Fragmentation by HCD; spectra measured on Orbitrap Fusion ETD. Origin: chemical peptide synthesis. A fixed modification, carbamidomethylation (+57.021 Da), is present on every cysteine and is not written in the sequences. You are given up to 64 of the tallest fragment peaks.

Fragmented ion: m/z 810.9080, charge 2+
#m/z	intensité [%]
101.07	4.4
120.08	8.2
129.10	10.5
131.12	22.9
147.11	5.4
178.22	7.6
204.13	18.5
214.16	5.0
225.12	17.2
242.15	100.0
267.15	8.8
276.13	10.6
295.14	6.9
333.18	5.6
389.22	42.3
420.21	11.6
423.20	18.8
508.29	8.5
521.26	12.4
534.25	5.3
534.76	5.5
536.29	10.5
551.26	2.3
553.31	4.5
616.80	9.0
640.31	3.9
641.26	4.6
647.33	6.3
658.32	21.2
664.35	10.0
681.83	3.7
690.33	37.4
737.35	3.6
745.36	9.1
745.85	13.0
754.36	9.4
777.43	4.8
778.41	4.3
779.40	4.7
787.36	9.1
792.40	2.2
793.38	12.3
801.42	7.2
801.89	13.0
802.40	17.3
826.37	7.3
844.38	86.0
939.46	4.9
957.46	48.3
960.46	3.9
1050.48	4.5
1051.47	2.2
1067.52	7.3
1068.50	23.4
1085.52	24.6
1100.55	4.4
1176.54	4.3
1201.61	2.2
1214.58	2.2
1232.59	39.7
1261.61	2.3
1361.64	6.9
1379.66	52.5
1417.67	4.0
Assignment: LQFFQIGEHTSEGK
P(correct): 99%
Runners-up: none
Theoretical neutral mass: 1619.7944 Da | Error: +4.4 ppm | Matched intensity: 88% | Bond coverage: 13 of 13 | Measured neutral mass: 1619.801 Da | Order taken from the database: none
Peak labels:
  242.15 b2
  844.38 y8
  1379.66 y12
  957.46 y9
  389.22 b3
  1232.59 y11
  690.33 y12 2+
  1085.52 y10
  1068.50 y10-NH3
  658.32 y6
  423.20 internal QFF
  204.13 y2
  802.40 precursor-H2O 2+ M+1
  225.12 b2-NH3
  745.85 y13-NH3 2+
  801.89 precursor-H2O 2+
  521.26 y5
  420.21 y4
  276.13 internal QF
  536.29 b4
  129.10 y1-H2O
  664.35 b5
  754.36 y13 2+
  787.36 y7
  745.36 y13-H2O 2+
  616.80 y11 2+
  267.15 internal FF-CO
  508.29 a4
  120.08 imm F
  826.37 y8-H2O
  1361.64 y12-H2O
  295.14 internal FF
  647.33 b5-NH3
  333.18 y3
  534.76 y10-NH3 2+
  147.11 y1
  214.16 a2
  939.46 y9-H2O
  777.43 b6
  1100.55 b9
  101.07 imm Q
  1417.67 b12
  640.31 y6-H2O
  681.83 y12-NH3 2+
  551.26 internal QFFQ
  1214.58 y11-H2O
  1201.61 b10